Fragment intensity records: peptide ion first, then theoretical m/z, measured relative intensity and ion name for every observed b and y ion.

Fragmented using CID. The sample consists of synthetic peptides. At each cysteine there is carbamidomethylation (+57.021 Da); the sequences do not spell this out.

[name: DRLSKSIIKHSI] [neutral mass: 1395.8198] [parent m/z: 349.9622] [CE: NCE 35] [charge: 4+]
 ProductMz  INTENSITY annotation
   110.071         88     imm(H)
   132.102        360         y1
   162.101          3      y4+++
   193.113         42       b3++
   219.134        335         y2
   229.798         45      b6+++
   236.629        139       b4++
   237.490        173      y6+++
   242.648         72       y4++
   266.501         85      y7+++
   267.492         39      b7+++
   272.135        618         b2
   299.190        121       y5++
   300.677        219       b5++
   305.187        128      b8+++
   344.193         86       b6++
   347.885          1      b9+++
   356.193        150         y3
   375.905        122     y10+++
   385.219        237         b3
   393.572        852     b10+++
   399.248        999       y7++
   400.735        671       b7++
   427.938        167     y11+++
   457.277        141       b8++
   463.295        177       y8++
   472.251        409         b4
   484.288        516         y4
   506.811        127       y9++
   521.324        398       b9++
   563.353         56      y10++
   589.854        125      b10++
   597.372        170         y5
   600.346        516         b5
   633.370          2      b11++
   641.404          3      y11++
   687.378         34         b6
   710.456         12         y6
   797.488          9         y7
   800.462          5         b7
   913.547          5         b8
  1041.641          1         b9
$$$$

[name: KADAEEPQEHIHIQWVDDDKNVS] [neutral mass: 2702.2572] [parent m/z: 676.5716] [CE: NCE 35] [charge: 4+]
 ProductMz  INTENSITY annotation
   200.139          7         b2
   205.118          5         y2
   224.132          1       y4++
   258.127         29       b5++
   315.166         28         b3
   319.161          9         y3
   339.159          7       y6++
   371.174          4       b7++
   379.172         20     b10+++
   386.203         10         b4
   396.672          6       y7++
   416.867          4     b11+++
   435.204         20       b8++
   446.206         30       y8++
   447.256         28         y4
   462.553         20     b12+++
   500.248         33     b13+++
   515.246         64         b5
   539.246         55       y9++
   542.934        474     b14+++
   562.283        120         y5
   568.254         60      b10++
   569.281         14     y14+++
   603.275         47      y10++
   604.960        999     b15+++
   612.295         40     y15+++
   624.796         52      b11++
   644.289        287         b6
   654.982         66     y16+++
   687.333        149     y17+++
   693.326        271      b12++
   714.668        147     b18+++
   728.347         30      y12++
   730.347         67     y18+++
   741.341         69         b7
   749.868        368      b13++
   753.010        122     b19+++
   773.361         11     y19+++
   784.889         78      y13++
   792.337        702         y7
   795.708        407     b20+++
   797.040        106     y20+++
   813.897        863      b14++
   833.723        286     b21+++
   853.418         93      y14++
   859.061        229     y22+++
   869.400         60         b8
   891.405        248         y8
   906.937        462      b15++
   917.940         57      y15++
   956.471        140      b16++
   998.443         23         b9
  1013.984         20      b17++
  1030.495         62      y17++
  1071.498         33      b18++
  1077.485        161         y9
  1095.016         11      y18++
  1129.011         90      b19++
  1135.501          8        b10
  1159.538          4      y19++
  1193.059          4      b20++
  1195.056          5      y20++
  1205.543          6        y10
  1248.585         16        b11
  1299.615          2      b22++
  1498.729          3        b13
  1626.787          1        b14
$$$$

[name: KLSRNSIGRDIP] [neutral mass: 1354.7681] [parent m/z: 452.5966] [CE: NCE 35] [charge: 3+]
 ProductMz  INTENSITY annotation
   165.113          5       b3++
   229.155         51         y2
   242.186         12         b2
   243.163         11       b4++
   279.156         11       y5++
   300.185         19       b5++
   329.218         16         b3
   343.701         21       b6++
   344.182         15         y3
   379.214         14       y7++
   436.235        102       y8++
   485.319         13         b4
   500.283        135         y4
   506.804         27       b9++
   514.286         25       y9++
   557.802        740      y10++
   564.318        311      b10++
   599.362         25         b5
   614.344        999      y11++
   620.860        159      b11++
   670.388         51         y6
   686.394         12         b6
   757.420         31         y7
   799.478         76         b7
   856.500          2         b8
   871.463          4         y8
  1012.601          1         b9
  1114.596          1        y10
$$$$

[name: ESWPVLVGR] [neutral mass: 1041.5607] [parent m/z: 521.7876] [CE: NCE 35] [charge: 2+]
 ProductMz  INTENSITY annotation
   175.119         97         y1
   217.082         35         b2
   232.140        789         y2
   272.184         18       y5++
   320.711        509       y6++
   331.209        522         y3
   403.161        164         b3
   413.750        342       y7++
   444.293        450         y4
   457.266         28       y8++
   500.214        142         b4
   543.361         99         y5
   599.282         29         b5
   640.414        999         y6
   712.366         38         b6
   811.435         79         b7
   826.493         70         y7
   868.456         31         b8
   913.525          8         y8
$$$$